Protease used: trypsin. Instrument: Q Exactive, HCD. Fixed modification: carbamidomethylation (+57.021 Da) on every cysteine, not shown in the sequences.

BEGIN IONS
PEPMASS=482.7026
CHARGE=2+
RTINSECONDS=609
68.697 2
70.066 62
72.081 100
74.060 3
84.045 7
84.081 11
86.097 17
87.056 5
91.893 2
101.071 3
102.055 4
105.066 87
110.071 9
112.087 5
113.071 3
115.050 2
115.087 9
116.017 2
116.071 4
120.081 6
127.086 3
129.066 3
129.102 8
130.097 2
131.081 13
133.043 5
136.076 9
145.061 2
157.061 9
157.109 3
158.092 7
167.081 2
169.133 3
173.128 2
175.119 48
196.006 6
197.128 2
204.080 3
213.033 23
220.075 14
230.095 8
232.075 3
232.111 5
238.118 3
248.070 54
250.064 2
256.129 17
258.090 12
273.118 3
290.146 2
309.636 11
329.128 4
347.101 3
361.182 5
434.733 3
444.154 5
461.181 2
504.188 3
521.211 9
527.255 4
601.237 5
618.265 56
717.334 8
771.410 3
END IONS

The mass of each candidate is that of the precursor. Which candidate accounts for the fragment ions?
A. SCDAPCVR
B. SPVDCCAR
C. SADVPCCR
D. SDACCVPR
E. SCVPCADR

Answer: E

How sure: 99%
Fragment ions: {"y1": 175.12, "y2": 290.15, "y3": 361.18, "y4": 521.21, "y5": 618.27, "y5^2": 309.64, "y6": 717.33, "b2": 248.07, "y1-H2O": 157.11, "y1-NH3": 158.09, "y2-NH3": 273.12, "y4-NH3": 504.19, "y5-NH3": 601.24, "b3-H2O": 329.13, "a2": 220.08, "int. VP-CO": 169.13, "int. VP": 197.13, "int. CA-CO": 204.08, "int. PC-CO": 230.10, "int. CA": 232.08, "int. PC": 258.09, "int. CAD": 347.10, "int. PCAD": 444.15, "imm. P": 70.07, "imm. V": 72.08, "imm. R-NH3": 112.09, "imm. C(cam)": 133.04}